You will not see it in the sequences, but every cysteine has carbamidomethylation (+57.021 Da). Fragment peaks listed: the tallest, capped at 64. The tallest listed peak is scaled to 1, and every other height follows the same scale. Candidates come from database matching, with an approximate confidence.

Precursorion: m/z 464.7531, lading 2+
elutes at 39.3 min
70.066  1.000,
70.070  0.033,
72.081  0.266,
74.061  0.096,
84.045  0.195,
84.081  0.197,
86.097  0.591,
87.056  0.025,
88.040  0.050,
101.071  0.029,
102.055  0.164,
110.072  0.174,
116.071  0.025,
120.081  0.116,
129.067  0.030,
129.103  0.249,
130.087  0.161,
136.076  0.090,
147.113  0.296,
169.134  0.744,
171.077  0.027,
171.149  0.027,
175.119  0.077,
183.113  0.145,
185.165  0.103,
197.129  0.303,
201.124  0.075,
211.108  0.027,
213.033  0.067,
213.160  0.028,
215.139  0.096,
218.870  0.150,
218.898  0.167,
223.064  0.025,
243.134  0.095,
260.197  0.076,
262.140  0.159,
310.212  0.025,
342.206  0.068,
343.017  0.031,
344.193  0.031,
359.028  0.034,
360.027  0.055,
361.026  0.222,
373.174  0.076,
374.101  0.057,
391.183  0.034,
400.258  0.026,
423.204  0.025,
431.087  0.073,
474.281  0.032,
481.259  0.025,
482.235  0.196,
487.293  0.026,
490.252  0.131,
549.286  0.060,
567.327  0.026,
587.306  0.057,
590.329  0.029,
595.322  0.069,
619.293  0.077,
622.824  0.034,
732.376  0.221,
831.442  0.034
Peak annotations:
ion	m/z
y1 +K	147.113
y2 +D	262.140
y3 +E	391.183
y4 +V	490.252
y5 +E	619.293
y6 +L	732.376
y7 +V	831.442
b2 +PV	197.129
b3 +L	310.212
y1-H2O	129.103
y1-NH3	130.087
y3-H2O	373.174
a2	169.134
int(VL-CO)	185.165
int(VL)	213.160
int(LE-CO)	215.139
int(LE)	243.134
imm P	70.066
imm V	72.081
imm E-H2O	84.045
imm K-NH3	84.081
imm L/I	86.097
imm D	88.040
imm E	102.055
Putative IDs:
1. PVLEVEDK, confident, 99%
Chemical formula: C41H69N9O15
Monoisotopic mass: 927.4913 Da
Matched intensity: 67%
Cleavages seen: 7 of 7
From protein: Titin (sls, Q9I7U4)
Precursor neutral mass: 927.492 Da

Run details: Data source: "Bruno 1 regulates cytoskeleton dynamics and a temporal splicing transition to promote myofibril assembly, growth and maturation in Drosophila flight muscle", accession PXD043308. Sample species: Drosophila melanogaster. Sample conditions: material: flight muscle. Proteins were digested with trypsin. Mass spectrometer Q Exactive HF, fragmentation HCD.